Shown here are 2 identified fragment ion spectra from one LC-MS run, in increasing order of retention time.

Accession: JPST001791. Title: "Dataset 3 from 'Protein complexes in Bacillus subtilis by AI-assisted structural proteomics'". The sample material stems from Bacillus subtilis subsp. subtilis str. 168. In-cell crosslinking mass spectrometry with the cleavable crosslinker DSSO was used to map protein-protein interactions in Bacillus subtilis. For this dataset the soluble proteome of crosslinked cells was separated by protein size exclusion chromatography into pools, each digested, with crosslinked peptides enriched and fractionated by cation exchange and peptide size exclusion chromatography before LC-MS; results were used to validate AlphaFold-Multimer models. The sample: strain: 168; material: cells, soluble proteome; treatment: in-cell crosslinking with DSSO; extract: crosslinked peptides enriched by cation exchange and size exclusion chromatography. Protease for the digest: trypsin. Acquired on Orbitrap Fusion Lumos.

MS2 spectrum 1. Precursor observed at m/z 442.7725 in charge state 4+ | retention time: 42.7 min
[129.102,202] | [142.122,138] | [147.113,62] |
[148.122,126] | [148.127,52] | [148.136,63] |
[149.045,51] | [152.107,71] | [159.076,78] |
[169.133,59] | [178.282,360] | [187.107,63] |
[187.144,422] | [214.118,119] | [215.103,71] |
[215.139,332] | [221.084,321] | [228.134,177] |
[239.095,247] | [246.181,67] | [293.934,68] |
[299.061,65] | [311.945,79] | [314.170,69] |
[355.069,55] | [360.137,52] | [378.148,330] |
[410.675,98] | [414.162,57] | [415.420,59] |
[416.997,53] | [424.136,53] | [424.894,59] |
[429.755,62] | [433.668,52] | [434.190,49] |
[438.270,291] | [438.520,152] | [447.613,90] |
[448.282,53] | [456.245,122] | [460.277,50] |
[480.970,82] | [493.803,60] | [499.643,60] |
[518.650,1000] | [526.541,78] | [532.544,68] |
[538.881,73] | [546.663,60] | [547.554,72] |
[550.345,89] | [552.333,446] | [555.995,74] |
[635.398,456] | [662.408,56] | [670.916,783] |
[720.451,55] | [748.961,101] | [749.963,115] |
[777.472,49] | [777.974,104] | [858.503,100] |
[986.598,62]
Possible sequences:
#1 LTGGVAGLLKGNKVDVVK [very strong, 98%]
Mods: none | Calculated mass: 1767.0618 Da | Protein: Dihydrolipoyl dehydrogenase (pdhD, P21880) | Residues whose order the peaks leave open: G7-L8, G11-V14, D15-V16
Annotation: 518.650 y(16)^3; 670.916 y(13)^2; 635.398 y(12)^2; 552.333 y(17)^3; 187.144 a(2); 215.139 b(2); 438.270 precursor-18^4; 129.102 y(1)-18; 228.134 internal GVA; 438.520 precursor-17^4; 214.118 internal GGV; 748.961 y(15)^2; 858.503 y(8); 447.613 y(13)^3; 550.345 y(10)^2; 159.076 internal TG; 215.103 internal VD; 314.170 internal VDV; 246.181 y(2); 187.107 internal VD-28; 429.755 y(8)^2; 147.113 y(1); 986.598 y(9); 493.803 y(9)^2; 499.643 y(15)^3; 662.408 y(13)-17^2; 720.451 y(14)^2; 460.277 y(4); 777.472 y(16)^2

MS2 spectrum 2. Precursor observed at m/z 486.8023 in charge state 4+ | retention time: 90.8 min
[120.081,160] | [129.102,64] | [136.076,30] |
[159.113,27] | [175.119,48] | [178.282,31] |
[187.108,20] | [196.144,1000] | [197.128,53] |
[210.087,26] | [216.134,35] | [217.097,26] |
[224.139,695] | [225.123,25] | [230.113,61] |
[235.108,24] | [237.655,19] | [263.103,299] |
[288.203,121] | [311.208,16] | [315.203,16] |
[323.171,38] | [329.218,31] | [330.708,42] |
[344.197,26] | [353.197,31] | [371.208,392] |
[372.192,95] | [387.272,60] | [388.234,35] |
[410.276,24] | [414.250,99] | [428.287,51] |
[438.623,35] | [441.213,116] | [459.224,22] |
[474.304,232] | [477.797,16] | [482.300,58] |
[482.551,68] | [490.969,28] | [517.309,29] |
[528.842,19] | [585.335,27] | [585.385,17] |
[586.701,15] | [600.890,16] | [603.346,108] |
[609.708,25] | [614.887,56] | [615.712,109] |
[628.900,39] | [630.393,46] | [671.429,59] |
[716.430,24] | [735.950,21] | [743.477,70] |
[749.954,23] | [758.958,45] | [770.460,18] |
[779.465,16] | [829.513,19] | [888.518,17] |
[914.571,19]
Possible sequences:
#1 VSKLPYSIKVLLESVLR [very strong, 99%]
Mods: none | Calculated mass: 1943.1819 Da | Protein: Aconitate hydratase A (citB, P09339) | Residues whose order the peaks leave open: P5-Y6, K9-V10
Annotation: 474.304 y(4); 288.203 y(2); 615.712 y(16)^3; 603.346 y(5); 482.551 precursor-17^4; 387.272 y(3); 671.429 b(12)^2; 482.300 precursor-18^4; 614.887 b(11)^2; 428.287 b(4); 175.119 y(1); 758.958 y(13)^2; 628.900 y(11)^2; 329.218 internal SKL; 136.076 imm. Y; 490.969 b(13)^3; 159.113 a(2); 585.335 y(5)-18; 410.276 b(4)-18; 716.430 y(6); 749.954 y(13)-18^2; 735.950 b(13)^2; 187.108 b(2); 528.842 y(9)^2; 829.513 y(7); 237.655 y(4)^2; 770.460 b(14)-18^2; 888.518 b(8); 585.385 y(10)^2; 315.203 b(3); 311.208 internal SKL-18; 779.465 b(14)^2; 586.701 y(15)^3